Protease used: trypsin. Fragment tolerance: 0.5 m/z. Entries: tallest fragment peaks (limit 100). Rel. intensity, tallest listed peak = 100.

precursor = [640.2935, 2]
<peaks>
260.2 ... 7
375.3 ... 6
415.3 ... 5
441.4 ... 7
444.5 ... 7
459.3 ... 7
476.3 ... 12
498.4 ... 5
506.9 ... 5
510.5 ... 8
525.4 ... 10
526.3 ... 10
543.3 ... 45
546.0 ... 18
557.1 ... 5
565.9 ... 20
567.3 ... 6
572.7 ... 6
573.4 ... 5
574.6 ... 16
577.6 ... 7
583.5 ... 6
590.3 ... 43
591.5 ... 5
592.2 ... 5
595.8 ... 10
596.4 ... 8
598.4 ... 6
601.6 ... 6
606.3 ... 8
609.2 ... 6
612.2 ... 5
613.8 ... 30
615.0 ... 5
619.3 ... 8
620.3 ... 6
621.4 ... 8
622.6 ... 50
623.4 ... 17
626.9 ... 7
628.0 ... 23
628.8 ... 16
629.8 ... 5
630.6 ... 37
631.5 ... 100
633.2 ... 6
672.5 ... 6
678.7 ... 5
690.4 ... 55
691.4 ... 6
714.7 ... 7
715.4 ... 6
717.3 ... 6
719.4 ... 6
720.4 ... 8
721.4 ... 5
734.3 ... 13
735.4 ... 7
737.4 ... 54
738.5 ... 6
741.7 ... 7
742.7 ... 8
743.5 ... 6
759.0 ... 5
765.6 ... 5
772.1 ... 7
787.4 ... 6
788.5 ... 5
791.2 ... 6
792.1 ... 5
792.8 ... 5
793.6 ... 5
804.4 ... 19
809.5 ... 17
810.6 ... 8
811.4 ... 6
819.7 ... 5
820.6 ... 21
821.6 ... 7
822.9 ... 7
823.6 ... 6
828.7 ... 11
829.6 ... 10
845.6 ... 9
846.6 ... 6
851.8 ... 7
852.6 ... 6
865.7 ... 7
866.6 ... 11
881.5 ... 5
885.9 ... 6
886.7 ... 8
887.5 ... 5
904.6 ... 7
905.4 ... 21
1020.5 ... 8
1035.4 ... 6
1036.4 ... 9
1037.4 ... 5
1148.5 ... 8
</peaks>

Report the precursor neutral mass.
First m/z − 1.00728, then × 2: 1278.572 Da.

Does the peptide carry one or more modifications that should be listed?
Modifications to report: none.

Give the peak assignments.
{"260.2": "y2 +QL", "375.3": "y3 +D", "476.3": "y4 +T", "590.3": "y5 +N", "737.4": "y6 +F", "543.3": "b5", "690.4": "b6 +F", "804.4": "b7 +N", "905.4": "b8 +T", "1020.5": "b9 +D", "1148.5": "b10 +Q", "719.4": "y6-18", "720.4": "y6-17", "526.3": "b5-17", "787.4": "b7-17", "631.5": "precursor-18^2", "591.5": "y5 iso1", "691.4": "b6 iso1", "738.5": "y6 iso1"}

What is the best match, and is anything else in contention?
QAEDVFNTDQL (high, 99%)

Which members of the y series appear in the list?
y2, y3, y4, y5 and y6.